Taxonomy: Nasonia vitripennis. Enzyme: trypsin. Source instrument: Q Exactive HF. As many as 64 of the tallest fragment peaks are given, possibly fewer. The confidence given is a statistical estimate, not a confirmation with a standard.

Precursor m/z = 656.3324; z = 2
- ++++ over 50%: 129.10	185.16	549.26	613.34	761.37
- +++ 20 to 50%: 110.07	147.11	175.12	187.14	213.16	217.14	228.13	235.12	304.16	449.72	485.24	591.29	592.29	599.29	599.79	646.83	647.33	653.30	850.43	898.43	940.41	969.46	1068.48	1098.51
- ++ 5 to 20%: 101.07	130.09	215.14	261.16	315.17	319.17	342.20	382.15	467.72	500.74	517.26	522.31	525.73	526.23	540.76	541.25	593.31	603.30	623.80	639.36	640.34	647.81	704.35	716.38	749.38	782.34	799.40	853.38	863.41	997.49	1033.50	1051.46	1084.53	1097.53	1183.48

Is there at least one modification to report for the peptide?
None.

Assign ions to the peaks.
147.11: y1; 261.16: y2; 749.38: y7; 850.43: y8; 997.49: y9; 1084.53: y10; 599.79: y11(2+); 228.13: b2; 315.17: b3; 129.10: y1-H2O; 130.09: y1-NH3; 1033.50: b10-H2O; 647.33: p-H2O(2+); 647.81: p-NH3(2+)

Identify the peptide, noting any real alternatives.
INSFTSSAKDNK
Estimated confidence: 95%
Probable co-eluting peptide: LVEAHGTFHSGR (2+, m/z 655.83): 175.12: y1; 213.16: b2; 319.17: y3; 342.20: b3; 603.30: y5; 704.35: y6; 761.37: y7; 898.43: y8; 969.46: y9; 1098.51: y10